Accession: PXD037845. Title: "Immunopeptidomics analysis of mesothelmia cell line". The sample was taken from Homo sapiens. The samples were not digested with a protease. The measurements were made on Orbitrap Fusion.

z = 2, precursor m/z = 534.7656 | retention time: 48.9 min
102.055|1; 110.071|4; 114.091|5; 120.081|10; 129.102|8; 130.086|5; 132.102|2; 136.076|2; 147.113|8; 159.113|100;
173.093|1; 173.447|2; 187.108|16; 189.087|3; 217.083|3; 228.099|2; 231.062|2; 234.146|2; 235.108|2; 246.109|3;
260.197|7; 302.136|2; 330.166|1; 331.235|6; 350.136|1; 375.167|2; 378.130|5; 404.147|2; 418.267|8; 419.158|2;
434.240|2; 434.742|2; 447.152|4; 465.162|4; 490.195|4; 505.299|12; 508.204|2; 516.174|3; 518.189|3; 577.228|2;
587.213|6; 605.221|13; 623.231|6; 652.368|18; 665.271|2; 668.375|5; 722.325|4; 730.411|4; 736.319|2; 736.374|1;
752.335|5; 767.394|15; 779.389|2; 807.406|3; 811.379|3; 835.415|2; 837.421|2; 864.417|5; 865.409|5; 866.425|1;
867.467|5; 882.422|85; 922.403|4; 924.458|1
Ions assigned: 147.11 y1 +K, 260.20 y2 +L, 331.24 y3 +A, 418.27 y4 +S, 505.30 y5 +S, 652.37 y6 +F, 767.39 y7 +D, 882.42 y8 +D, 187.11 b2 +SV, 302.14 b3 +D, 129.10 y1-18, 130.09 y1-17, 864.42 y8-18, 159.11 a2, 228.10 int. SSA-18, 231.06 int. DD, 235.11 int. FS, 246.11 int. SSA, 350.14 int. DFS, 378.13 int. DDF, 465.16 int. DDFS, 120.08 Imm-F
Proposed peptide: SVDDFSSALK (high)
Mods: none; Calculated monoisotopic mass: 1067.5135 Da; Mass error: +2.9 ppm; Matched intensity: 71%; Backbone bonds with an ion: 8 of 9; Protein: SCL-interrupting locus protein (STIL, Q15468); Location: 142-151; Organism: Homo sapiens; Stretches of unproven order: S1-V2